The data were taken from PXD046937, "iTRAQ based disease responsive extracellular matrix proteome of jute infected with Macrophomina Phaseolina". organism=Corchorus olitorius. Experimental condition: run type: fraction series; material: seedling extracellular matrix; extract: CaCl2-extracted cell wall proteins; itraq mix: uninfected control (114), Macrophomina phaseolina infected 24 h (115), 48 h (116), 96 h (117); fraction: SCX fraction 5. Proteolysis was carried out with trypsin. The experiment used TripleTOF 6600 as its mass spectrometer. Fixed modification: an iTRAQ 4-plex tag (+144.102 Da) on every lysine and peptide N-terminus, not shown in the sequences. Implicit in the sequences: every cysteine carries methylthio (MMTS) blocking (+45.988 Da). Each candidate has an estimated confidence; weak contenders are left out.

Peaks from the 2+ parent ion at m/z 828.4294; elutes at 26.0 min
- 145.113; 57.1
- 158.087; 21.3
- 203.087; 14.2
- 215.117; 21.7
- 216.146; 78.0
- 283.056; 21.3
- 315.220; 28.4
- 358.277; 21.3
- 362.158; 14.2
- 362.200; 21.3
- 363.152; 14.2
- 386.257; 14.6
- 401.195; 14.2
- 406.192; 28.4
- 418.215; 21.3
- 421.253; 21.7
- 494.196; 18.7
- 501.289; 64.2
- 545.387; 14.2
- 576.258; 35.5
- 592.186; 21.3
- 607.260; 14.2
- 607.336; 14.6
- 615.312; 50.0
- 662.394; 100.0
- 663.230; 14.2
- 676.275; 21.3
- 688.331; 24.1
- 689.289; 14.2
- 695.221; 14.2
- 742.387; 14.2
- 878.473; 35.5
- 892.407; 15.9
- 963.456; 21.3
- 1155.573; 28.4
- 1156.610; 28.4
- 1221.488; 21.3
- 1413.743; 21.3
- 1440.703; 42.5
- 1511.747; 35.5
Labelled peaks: {"y6": 662.394, "y8": 878.473, "y10": 1155.573, "y13": 1440.703, "b1": 216.146, "b2": 315.220, "b3": 386.257, "b5": 615.312, "y2-NH3": 215.117}
First choice: AVADNYTDLVAFGR - 99%
PTMs: only the fixed ones
Elemental formula: C71[13C]3H114N19[15N]O23
Calculated mass: 1654.8437 Da
Cleavages seen: 7 of 13
Protein match: NADH:flavin oxidoreductase/NADH oxidase N-terminal domain-containing protein (COLO4_17700, A0A1R3JBX3)
Residues: 306-319
Measured neutral mass: 1654.844 Da